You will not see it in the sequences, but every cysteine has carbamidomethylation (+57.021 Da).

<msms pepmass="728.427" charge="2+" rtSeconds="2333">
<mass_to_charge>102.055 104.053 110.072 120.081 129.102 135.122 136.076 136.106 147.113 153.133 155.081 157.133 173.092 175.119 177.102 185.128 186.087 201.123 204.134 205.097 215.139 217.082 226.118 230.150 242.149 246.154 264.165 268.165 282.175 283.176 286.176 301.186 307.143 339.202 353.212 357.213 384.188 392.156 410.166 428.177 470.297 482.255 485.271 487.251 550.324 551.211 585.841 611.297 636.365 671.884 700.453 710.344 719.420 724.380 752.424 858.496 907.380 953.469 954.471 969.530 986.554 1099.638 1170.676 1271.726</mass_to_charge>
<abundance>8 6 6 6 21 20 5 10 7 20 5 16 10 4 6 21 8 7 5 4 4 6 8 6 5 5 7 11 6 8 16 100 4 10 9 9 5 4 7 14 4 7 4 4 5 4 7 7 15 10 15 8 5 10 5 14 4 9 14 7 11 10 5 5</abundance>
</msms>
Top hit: LATALQK[Label:13C(6)]LEEAEK[Label:13C(6)]
Est. probability: 0.99
Runners-up: none
Chemical formula: C51[13C]12H110N16O22; Calculated monoisotopic mass: 1454.8383 Da; Matched intensity: 49%; Bond coverage: 12 of 12; Precursor neutral mass: 1454.839 Da; Stretches of unproven order: none
What each peak is:
102.055,imm(E)
135.122,y1-H2O
136.106,y1-NH3
153.133,y1
155.081,AT-H2O internal
157.133,a2
173.092,AT internal
185.128,b2
242.149,LQ internal
264.165,y2-H2O
268.165,b3-H2O
282.175,y2
286.176,b3
339.202,b4-H2O
353.212,y3
357.213,b4
470.297,b5
482.255,y4
485.271,y8-NH3²⁺
550.324,y9²⁺
585.841,y10²⁺
611.297,y5
636.365,y11²⁺
671.884,y12²⁺
719.420,p-H2O²⁺
724.380,y6
858.496,y7
969.530,y8-NH3
986.554,y8
1099.638,y9
1170.676,y10
1271.726,y11

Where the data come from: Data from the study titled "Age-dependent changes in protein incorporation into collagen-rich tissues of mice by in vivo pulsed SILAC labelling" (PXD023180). Sampled organism(s): Mus musculus. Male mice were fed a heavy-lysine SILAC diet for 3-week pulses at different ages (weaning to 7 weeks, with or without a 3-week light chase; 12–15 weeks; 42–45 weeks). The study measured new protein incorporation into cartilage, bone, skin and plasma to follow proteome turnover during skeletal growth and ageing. The sample: treatment: pulsed SILAC heavy lysine diet. Protein cleavage by trypsin. Tandem mass spectra were obtained by HCD.